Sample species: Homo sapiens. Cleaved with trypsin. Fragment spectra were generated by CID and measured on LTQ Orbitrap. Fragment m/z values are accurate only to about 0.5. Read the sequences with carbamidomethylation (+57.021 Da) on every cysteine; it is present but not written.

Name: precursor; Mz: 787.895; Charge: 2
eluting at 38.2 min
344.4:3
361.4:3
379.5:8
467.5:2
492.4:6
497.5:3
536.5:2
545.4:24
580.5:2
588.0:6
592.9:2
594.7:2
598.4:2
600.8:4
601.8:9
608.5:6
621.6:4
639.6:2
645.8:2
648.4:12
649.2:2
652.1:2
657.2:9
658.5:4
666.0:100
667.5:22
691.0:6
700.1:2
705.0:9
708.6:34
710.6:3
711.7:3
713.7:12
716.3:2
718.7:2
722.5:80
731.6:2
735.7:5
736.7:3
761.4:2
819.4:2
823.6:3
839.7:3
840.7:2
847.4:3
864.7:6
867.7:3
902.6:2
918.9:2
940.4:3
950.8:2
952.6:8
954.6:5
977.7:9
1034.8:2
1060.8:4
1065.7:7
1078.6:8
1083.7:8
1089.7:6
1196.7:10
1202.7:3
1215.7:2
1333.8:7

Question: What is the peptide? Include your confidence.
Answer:
1. LQHLENELTHDII | 0.99

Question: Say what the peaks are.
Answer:
497.5 → y4
598.4 → y5
954.6 → y8
1083.7 → y9
1196.7 → y10
1333.8 → y11
667.5 → y11²⁺
731.6 → y12²⁺
379.5 → b3
492.4 → b4
621.6 → b5
735.7 → b6
864.7 → b7
977.7 → b8
1078.6 → b9
1215.7 → b10
666.0 → b11²⁺
580.5 → y5-H2O
1065.7 → y9-H2O
361.4 → b3-H2O
847.4 → b7-NH3
1060.8 → b9-H2O
657.2 → b11-H2O²⁺
713.7 → b12-H2O²⁺
722.5 → b12²⁺ or y12-H2O²⁺
736.7 → b6 iso1

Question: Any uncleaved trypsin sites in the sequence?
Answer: No missed cleavages.